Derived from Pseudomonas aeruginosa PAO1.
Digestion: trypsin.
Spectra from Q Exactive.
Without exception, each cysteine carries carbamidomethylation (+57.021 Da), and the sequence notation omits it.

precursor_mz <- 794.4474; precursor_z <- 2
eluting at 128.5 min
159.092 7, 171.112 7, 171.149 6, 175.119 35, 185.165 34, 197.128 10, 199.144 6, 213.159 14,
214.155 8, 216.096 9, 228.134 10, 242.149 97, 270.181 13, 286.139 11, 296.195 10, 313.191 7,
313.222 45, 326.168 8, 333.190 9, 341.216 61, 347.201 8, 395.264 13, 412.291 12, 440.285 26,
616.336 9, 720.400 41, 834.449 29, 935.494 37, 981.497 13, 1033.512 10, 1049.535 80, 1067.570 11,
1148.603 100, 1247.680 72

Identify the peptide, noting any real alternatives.
#1 AGLVVVNTNPLYTAR	99%

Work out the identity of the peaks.
171.112,int(GL)
171.149,int(VV-CO)
175.119,y1
185.165,int(LV-CO)
199.144,int(VV)
213.159,int(LV)
214.155,a3
216.096,int(NT)
242.149,b3
270.181,int(GLV)
313.222,a4
341.216,b4
347.201,y3
412.291,a5
440.285,b5
720.400,y6
834.449,y7
935.494,y8
1049.535,y9
1148.603,y10
1247.680,y11

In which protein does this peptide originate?
Long-chain-fatty-acid--CoA ligase (fadD2, Q9HYU3), residues 98 to 112.

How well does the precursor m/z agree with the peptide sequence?
The computed m/z is 794.4463; the error is therefore +1.4 ppm.

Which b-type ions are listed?
b3, b4 and b5.

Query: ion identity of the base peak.
For m/z 1148.603, the assignment is y10: the last 10 residues (VNTNPLYTAR), charge 1+.